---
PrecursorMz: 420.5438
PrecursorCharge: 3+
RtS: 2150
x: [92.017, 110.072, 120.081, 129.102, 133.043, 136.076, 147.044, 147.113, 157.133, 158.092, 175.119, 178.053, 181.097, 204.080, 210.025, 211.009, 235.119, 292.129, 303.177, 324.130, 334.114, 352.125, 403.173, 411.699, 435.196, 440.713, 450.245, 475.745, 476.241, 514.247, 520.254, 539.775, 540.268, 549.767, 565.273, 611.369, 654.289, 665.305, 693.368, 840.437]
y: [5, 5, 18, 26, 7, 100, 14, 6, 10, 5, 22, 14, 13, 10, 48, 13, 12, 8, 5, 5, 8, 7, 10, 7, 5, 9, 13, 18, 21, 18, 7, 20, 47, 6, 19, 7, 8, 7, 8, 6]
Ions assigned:
175.119,y1 +R
303.177,y2 +Q
450.245,y3 +F
565.273,y4 +D
693.368,y5 +K
840.437,y6 +F
292.129,b2 +YQ
158.092,y1-NH3
475.745,y7-H2O²⁺
476.241,y7-NH3²⁺
539.775,y8-H2O²⁺
540.268,y8-NH3²⁺
120.081,imm. F
136.076,imm. Y
Possible peptides:
- YQQFKDFQR	very high
Mods: none
Intensity explained: 52%
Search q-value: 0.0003
Neutral mass: 1258.610 Da
Residues whose order the peaks leave open: Y1-Q2

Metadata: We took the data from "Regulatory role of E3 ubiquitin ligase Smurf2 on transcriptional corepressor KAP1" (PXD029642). Source species: Homo sapiens. The proteins had been digested by trypsin. MS2 spectra: HCD, acquired on Q Exactive.